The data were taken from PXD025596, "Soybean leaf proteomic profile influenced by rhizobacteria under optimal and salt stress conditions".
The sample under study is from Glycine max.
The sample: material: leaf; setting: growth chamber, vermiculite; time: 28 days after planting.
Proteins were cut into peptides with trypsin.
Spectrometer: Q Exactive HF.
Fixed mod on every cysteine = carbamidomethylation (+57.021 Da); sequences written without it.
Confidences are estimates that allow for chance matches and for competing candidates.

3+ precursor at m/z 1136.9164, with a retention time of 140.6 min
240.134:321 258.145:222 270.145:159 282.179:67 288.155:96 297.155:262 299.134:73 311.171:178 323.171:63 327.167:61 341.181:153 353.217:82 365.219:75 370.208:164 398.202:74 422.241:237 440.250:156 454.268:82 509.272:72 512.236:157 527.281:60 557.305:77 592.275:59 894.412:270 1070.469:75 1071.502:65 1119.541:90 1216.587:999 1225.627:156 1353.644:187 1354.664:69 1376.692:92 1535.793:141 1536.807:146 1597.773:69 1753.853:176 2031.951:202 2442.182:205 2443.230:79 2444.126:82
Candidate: VASISLSPNVPAQIFMGVMLHPPQPGDISYDK
Posterior probability: 90%
Not ruled out: none
Chemical formula: C154H242N38O45S2
Mass error: +0.5 ppm
Share of listed intensity explained: 66%
Bond coverage: 9 of 31
Measured neutral mass: 3407.727 Da
Order taken from the database: V1-S3, I4-I14, F15-M16, G17-V18, M19-L20, P23-Q24, P25-I28, S29-K32
Assignments: y11 1216.587; b3-18 240.134; y8 894.412; internal-PAQ 297.155; b3 258.145; y18 2031.951; y12 1353.644; internal-PNV 311.171; y16 1753.853; internal-SIS-18 270.145; y4 512.236; b5-18 440.250; internal-SIS 288.155; y10 1119.541; b4-18 353.217; internal-PAQIF 557.305; internal-SPNV 398.202; internal-SPN 299.134; y14 1597.773; internal-PPQ 323.171; internal-PPQPGD 592.275